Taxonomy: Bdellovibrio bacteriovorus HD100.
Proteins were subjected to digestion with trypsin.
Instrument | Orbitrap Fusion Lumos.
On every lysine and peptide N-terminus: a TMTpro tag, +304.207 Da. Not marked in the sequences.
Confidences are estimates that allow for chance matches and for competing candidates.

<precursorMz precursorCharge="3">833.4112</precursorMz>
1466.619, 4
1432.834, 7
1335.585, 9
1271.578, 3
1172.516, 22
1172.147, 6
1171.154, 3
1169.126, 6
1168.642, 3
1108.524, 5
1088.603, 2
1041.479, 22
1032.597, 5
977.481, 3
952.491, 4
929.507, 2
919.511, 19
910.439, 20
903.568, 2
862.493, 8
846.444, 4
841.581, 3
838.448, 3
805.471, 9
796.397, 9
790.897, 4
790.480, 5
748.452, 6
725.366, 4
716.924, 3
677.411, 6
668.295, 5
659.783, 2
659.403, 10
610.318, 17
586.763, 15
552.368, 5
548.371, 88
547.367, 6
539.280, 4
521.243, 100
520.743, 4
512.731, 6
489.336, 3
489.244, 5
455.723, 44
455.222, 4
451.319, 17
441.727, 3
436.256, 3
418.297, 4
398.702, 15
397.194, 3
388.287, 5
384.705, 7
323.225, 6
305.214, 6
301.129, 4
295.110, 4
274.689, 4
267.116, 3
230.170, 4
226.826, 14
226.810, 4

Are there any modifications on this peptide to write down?
Yes, oxidation on M2.

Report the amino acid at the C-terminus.
K (lysine).

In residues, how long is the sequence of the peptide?
The peptide is 17 residues long.

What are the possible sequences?
#1 SM[+15.9949]AWNMMYMLGGGAEPK (0.99)

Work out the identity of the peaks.
267.116 MY-CO internal, 274.689 y2^2, 295.110 MY internal, 301.129 WN internal, 305.214 intact tag, 451.319 y1, 539.280 b2, 548.371 y2, 610.318 b3, 659.403 y3-H2O, 677.411 y3, 748.452 y4, 796.397 b4, 805.471 y5, 846.444 b5-CH4SO, 862.493 y6, 910.439 b5, 919.511 y7, 977.481 b6-CH4SO, 1032.597 y8, 1041.479 b6, 1108.524 b7-CH4SO, 1172.516 b7, 1271.578 b8-CH4SO, 1335.585 b8, 1466.619 b9

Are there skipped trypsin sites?
It has none.

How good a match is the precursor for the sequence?
The error is -0.2 ppm, given a calculated m/z of 833.4114.